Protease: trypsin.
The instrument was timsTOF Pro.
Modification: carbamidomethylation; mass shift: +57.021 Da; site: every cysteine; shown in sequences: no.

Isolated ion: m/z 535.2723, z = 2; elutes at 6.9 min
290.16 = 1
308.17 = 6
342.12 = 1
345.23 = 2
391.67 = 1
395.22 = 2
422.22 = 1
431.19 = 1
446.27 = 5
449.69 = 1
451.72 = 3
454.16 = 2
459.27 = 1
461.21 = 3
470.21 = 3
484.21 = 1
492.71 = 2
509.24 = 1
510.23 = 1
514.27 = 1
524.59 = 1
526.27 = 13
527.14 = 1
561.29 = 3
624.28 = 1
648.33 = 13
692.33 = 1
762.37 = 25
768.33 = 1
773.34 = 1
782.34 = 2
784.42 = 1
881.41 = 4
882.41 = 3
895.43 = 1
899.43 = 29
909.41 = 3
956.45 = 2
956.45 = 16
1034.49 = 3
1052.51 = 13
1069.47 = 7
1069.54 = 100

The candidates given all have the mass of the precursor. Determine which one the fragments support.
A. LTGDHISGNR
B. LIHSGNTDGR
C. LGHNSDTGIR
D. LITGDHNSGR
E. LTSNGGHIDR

C, that is, LGHNSDTGIR. For the b and y ions, the match counts are 2 for A, 2 for B, 13 for C, 2 for D and 2 for E.

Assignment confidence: very strong
Fragment matches: 290.16 b3-H2O; 308.17 b3; 345.23 y3; 422.22 b4; 446.27 y4; 470.21 y9-NH3 2+; 509.24 b5; 526.27 p-H2O 2+; 561.29 y5; 624.28 b6; 648.33 y6; 762.37 y7; 782.34 b8; 881.41 y8-H2O; 882.41 y8-NH3; 895.43 b9; 899.43 y8; 956.45 y9; 1069.54 p